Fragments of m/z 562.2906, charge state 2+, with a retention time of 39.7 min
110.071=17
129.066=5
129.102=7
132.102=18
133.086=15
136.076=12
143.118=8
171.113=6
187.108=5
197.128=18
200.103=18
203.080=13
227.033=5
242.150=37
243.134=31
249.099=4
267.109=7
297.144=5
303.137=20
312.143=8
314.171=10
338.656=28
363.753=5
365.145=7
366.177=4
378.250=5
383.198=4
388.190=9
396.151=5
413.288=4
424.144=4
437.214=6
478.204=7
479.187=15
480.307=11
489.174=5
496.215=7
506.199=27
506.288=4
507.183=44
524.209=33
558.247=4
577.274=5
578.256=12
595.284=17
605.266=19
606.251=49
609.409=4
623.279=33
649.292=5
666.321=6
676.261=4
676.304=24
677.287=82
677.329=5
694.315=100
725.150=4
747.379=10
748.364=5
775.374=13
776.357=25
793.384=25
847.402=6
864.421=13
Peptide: QEEHVAVAQL (secure, 99%)
Modified residues: none
Chemical formula: C48H78N14O17
Theoretical neutral mass: 1122.5669 Da
Error: -0.3 ppm
Explained intensity: 78%
Cleavages seen: 6 of 9
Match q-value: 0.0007
Source protein: Plectin (PLEC, Q15149)
Residues: 1734-1743
Measured neutral mass: 1122.567 Da
Stretches of unproven order: Q1-H4
Peak assignments:
110.071=17 "imm. H"
129.066=5 "unassigned"
129.102=7 "unassigned"
132.102=18 "y1"
133.086=15 "unassigned"
136.076=12 "unassigned"
143.118=8 "internal VA-CO"
171.113=6 "internal VA"
187.108=5 "unassigned"
197.128=18 "unassigned"
200.103=18 "internal AQ"
203.080=13 "unassigned"
227.033=5 "unassigned"
242.150=37 "y2-H2O"
243.134=31 "y2-NH3"
249.099=4 "internal EH-H2O"
267.109=7 "internal EH"
297.144=5 "unassigned"
303.137=20 "b5-H2O^2"
312.143=8 "b5^2"
314.171=10 "y3-NH3"
338.656=28 "b6-H2O^2"
363.753=5 "unassigned"
365.145=7 "unassigned"
366.177=4 "internal EHV"
378.250=5 "unassigned"
383.198=4 "unassigned"
388.190=9 "b7-H2O^2"
396.151=5 "internal EEH"
413.288=4 "unassigned"
424.144=4 "unassigned"
437.214=6 "internal EHVA"
478.204=7 "unassigned"
479.187=15 "unassigned"
480.307=11 "unassigned"
489.174=5 "unassigned"
496.215=7 "a4"
506.199=27 "b4-H2O"
506.288=4 "unassigned"
507.183=44 "b4-NH3"
524.209=33 "b4"
558.247=4 "unassigned"
577.274=5 "unassigned"
578.256=12 "unassigned"
595.284=17 "a5"
605.266=19 "b5-H2O"
606.251=49 "b5-NH3"
609.409=4 "unassigned"
623.279=33 "b5"
649.292=5 "unassigned"
666.321=6 "a6"
676.261=4 "unassigned"
676.304=24 "b6-H2O"
677.287=82 "b6-NH3"
677.329=5 "unassigned"
694.315=100 "b6"
725.150=4 "unassigned"
747.379=10 "unassigned"
748.364=5 "unassigned"
775.374=13 "b7-H2O"
776.357=25 "b7-NH3"
793.384=25 "b7"
847.402=6 "b8-NH3"
864.421=13 "b8"

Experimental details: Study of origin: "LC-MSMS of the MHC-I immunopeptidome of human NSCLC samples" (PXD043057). The sample comes from Homo sapiens. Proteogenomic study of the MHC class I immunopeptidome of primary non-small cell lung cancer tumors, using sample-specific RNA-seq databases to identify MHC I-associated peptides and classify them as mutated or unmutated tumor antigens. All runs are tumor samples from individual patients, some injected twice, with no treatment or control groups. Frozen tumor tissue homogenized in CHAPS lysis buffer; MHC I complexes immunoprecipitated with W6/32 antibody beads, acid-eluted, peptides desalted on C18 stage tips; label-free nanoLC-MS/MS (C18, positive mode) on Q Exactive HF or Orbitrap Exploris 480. Conditions of this sample: material: lung tumor tissue; clinical group: non-small cell lung carcinoma; extract: MHC class I immunoprecipitation (W6/32), eluted peptides. A protease was not used on the sample before the peptides were measured.